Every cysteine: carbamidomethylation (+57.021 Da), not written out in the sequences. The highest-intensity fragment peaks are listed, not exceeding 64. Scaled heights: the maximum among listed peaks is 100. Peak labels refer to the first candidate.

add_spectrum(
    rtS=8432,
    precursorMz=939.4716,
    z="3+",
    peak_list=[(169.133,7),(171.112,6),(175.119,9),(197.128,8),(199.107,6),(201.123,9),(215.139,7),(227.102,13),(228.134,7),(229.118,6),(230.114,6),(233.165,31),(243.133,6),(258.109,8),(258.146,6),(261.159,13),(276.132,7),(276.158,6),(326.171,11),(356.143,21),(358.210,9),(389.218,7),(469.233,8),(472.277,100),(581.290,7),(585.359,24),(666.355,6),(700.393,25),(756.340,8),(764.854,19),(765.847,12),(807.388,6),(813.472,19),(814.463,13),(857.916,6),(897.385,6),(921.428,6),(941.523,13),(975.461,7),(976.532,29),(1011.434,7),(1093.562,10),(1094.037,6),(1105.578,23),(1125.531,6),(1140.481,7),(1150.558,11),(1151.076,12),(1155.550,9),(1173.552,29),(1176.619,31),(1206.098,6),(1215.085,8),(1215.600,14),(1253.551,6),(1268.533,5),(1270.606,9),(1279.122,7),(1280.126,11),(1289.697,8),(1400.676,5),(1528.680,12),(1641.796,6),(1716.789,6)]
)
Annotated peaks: y2 276.158, y4 472.277, y5 585.359, y6 700.393, y7 813.472, y8 976.532, y9 1105.578, y10 1176.619, y11 1289.697, b2 261.159, b3 389.218, y2-18 258.146, y21-17(2+) 1206.098, b10-17 1155.550, a2 233.165, internal PV-28 169.133, internal PT-28 171.112, internal PV 197.128, internal PT 199.107, internal LD-28 201.123, internal EI-28 215.139, internal EP 227.102, internal LD 229.118, internal QE-28 230.114, internal EI 243.133, internal QE 258.109, internal FQ 276.132, internal DIP 326.171, internal PEE 356.143
Match: LFQENGREPTPEEIAEYLDIPVEK
Estimated confidence: 90%
Mods: none | Matched intensity: 59% | Bonds covered: 11 of 23 | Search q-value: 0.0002 | Protein: RNA polymerase sigma factor SigA (rpoD, O67464) | Residues: 433-456 | Measured neutral mass: 2815.393 Da | Order not shown by the fragments: L1-F2, E4-E13, P21-V22, E23-K24

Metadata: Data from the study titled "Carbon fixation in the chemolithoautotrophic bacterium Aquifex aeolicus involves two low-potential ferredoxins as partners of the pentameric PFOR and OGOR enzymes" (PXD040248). organism=Aquifex aeolicus. Experimental condition: strain: VF5; material: cells; medium: SME mineral medium with thiosulfate under H2/CO2; time: late exponential phase; extract: total protein extract (5% SDS), S-Trap digestion. Digest: trypsin. Spectra were acquired by HCD fragmentation; the instrument was Q Exactive.